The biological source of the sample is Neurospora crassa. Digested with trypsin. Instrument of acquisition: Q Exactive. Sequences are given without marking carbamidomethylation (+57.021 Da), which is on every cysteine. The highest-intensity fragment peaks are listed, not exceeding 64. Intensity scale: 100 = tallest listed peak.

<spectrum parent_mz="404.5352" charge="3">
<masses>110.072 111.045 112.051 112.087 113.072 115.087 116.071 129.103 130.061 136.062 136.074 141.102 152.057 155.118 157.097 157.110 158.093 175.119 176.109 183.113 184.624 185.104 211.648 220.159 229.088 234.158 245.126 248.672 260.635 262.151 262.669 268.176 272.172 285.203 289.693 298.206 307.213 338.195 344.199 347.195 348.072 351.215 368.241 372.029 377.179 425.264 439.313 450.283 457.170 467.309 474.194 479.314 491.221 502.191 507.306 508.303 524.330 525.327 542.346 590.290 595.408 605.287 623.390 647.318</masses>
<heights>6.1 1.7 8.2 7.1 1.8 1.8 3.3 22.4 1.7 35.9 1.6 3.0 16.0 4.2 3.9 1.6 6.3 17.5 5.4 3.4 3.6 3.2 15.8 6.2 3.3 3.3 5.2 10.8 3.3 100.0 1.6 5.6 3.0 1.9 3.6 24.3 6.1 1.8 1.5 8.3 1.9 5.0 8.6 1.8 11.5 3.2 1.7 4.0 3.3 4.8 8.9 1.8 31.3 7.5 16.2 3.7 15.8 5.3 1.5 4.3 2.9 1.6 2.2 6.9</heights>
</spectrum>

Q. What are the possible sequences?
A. KRT(+79.97)VGVNDSR (prob. 99%)

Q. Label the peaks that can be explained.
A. y2 at 262.15 | y4 at 491.22 | internal-VG-CO at 129.10 | y1 at 175.12 | b5-H3PO4 at 524.33 | y3 at 377.18 | y4-NH3 at 474.19 | b3-H3PO4 at 368.24 | immonium R-NH3 at 112.09 | y1-NH3 at 158.09 | b2-NH3 at 268.18 | y2-NH3 at 245.13 | b4-H3PO4 at 467.31 | y5 at 590.29 | internal-VG at 157.10 | b3-H3PO4++ at 184.62 | b4-H3PO4++ at 234.16 | b2 at 285.20 | b5-NH3 at 605.29 | b5-H3PO4++ at 262.67 | y1-H2O at 157.11

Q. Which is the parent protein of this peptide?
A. Vacuolar calcium ion transporter/H(+) exchanger (NCU07711, Q7S9J5), residues 128 to 137.

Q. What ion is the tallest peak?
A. The peak at m/z 262.151 belongs to y2, i.e. the last 2 residues (SR), charge 1+.

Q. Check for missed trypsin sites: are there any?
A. Missed sites: 2, after K1 and R2.

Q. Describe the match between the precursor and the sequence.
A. A theoretical m/z of 404.5346 puts the error at +1.5 ppm.